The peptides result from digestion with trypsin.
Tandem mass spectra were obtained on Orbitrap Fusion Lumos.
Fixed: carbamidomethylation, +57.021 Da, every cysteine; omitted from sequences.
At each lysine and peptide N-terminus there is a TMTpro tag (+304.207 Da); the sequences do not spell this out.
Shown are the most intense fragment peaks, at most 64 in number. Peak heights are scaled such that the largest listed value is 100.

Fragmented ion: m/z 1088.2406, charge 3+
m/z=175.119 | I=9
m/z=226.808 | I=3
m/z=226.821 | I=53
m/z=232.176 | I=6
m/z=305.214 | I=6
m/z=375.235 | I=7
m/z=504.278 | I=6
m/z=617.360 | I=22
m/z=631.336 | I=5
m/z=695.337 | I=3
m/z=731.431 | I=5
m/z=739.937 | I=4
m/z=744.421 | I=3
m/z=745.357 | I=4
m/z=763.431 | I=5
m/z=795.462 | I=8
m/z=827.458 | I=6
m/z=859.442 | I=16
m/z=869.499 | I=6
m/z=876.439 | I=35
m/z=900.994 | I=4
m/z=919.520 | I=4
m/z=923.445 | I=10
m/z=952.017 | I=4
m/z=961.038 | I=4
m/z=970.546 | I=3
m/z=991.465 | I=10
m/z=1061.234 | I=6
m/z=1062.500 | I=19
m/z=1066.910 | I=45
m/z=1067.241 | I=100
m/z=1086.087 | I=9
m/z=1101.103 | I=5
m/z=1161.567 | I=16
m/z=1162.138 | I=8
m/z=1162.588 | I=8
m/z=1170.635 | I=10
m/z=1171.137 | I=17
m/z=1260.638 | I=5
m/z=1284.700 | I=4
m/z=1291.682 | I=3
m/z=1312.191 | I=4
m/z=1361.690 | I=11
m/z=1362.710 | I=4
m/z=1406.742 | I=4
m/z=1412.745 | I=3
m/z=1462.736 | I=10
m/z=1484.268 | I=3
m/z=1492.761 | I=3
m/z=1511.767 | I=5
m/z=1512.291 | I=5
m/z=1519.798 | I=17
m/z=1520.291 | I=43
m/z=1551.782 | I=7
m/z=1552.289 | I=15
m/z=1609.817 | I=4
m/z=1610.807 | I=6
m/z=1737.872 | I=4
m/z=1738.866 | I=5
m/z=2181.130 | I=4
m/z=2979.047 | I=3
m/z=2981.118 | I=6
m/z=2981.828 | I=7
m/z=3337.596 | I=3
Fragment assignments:
175.119 → y1+
375.235 → y3+
504.278 → y4+
617.360 → y5+
876.439 → y8+
991.465 → y9+
1062.500 → y10+
1161.567 → y11+
1260.638 → y12+
1361.690 → y13+
1462.736 → y14+
1609.817 → y15+
1737.872 → y16+
1170.635 → y19++
1284.700 → y21++
695.337 → b3+
923.445 → b5+
763.431 → b8++
827.458 → b9++
900.994 → b10++
1101.103 → b14++
1162.138 → y19-NH3++
631.336 → b3-CH4SO+
744.421 → b4-CH4SO+
859.442 → b5-CH4SO+
1066.910 → parent-CH4SO+++
305.214 → whole tag
1067.241 → parent-CH4SO+++ M+1
1171.137 → y19++ M+1
1738.866 → y16+ M+1
Possible peptides:
  M(ox)NELDGIKQFTTVVADSGDIESIR [0.99]
Monoisotopic mass: 3261.7048 Da
Backbone bonds with an ion: 15 of 23
Neutral mass: 3261.700 Da